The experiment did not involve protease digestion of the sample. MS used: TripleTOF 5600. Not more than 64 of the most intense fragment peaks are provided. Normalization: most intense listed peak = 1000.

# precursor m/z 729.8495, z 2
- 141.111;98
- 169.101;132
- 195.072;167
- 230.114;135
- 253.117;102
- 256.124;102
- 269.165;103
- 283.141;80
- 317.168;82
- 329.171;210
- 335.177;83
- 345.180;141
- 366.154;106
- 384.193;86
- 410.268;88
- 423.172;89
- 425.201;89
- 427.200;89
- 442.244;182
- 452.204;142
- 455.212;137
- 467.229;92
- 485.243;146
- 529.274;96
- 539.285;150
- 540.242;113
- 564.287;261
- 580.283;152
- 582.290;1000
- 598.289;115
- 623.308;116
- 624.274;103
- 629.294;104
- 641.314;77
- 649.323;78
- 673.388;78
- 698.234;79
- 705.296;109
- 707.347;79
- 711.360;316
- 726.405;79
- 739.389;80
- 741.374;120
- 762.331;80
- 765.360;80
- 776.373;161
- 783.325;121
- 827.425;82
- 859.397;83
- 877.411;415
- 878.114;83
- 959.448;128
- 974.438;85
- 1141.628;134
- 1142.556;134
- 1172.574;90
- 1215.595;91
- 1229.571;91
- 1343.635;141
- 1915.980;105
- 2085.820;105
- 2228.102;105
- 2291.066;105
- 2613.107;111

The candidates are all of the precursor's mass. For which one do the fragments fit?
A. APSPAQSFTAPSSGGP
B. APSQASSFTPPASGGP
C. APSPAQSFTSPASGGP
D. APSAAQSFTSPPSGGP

B: APSQASSFTPPASGGP. A count of matched b and y ions gives 6 for A, 14 for B, 8 for C and 7 for D.

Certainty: high, 99%
Annotated peaks:
582.290  y(7)
877.411  b(9)
564.287  y(7)-H2O
776.373  b(8)
485.243  y(6)
1343.635  b(15)
455.212  b(5)
230.114  y(3)
1142.556  b(12)
169.101  b(2)
629.294  b(7)
256.124  b(3)
467.229  y(6)-H2O
1229.571  b(13)
384.193  b(4)
974.438  b(10)
859.397  b(9)-H2O